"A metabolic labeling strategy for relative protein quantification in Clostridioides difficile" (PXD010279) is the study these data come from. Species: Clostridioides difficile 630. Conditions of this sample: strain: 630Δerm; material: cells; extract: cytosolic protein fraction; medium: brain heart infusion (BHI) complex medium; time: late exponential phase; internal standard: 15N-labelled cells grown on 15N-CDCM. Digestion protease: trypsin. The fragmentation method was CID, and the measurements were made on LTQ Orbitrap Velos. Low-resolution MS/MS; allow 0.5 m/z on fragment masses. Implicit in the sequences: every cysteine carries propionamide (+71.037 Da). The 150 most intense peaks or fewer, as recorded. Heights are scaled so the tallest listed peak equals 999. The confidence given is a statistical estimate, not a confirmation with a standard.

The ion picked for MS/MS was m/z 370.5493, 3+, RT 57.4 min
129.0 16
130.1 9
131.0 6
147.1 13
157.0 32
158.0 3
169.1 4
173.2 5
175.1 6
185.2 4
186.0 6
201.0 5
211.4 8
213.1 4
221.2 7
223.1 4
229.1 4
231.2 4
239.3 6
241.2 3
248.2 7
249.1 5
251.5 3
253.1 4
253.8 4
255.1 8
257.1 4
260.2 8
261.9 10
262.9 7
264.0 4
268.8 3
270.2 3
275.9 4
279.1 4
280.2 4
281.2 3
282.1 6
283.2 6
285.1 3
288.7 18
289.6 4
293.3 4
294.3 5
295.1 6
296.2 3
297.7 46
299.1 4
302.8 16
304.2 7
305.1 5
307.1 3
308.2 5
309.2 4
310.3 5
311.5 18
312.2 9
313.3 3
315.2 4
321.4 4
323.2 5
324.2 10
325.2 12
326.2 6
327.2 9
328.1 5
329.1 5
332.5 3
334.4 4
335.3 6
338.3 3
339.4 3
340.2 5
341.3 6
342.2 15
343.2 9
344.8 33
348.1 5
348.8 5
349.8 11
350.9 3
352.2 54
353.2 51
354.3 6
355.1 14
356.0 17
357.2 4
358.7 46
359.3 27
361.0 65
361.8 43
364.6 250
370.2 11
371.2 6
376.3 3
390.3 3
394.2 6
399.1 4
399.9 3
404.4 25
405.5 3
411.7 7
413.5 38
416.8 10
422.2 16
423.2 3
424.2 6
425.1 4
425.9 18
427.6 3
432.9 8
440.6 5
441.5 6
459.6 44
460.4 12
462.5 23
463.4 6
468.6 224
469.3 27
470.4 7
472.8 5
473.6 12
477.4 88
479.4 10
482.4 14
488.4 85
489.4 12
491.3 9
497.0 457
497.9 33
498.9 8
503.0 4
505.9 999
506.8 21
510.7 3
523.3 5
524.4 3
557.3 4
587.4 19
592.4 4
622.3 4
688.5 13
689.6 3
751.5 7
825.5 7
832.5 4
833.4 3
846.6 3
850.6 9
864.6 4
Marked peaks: y3 +VLK at 359.3, y4 +E at 488.4, y6^2+ +TV at 344.8, y7^2+ +H at 413.5, y8^2+ +Q at 477.4, y9^2+ +G at 505.9, b2 +VG at 157.0, y8-H2O^2+ at 468.6, y9-H2O^2+ at 497.0, precursor-H2O^3+ at 364.6, y4 M+1 at 489.4
Potential peptides:
1. VGQHTVEVLK (confidence 0.99)
Elemental formula: C49H84N14O15
Precursor mass error: +1.8 ppm
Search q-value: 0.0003
Protein: (R)-2-hydroxy-4-methylpentanoate CoA-transferase (hadA, Q5U921)
Residues: 370-379
Species: Clostridioides difficile
Precursor neutral mass: 1108.626 Da
Stretches of unproven order: T5-V6, V8-K10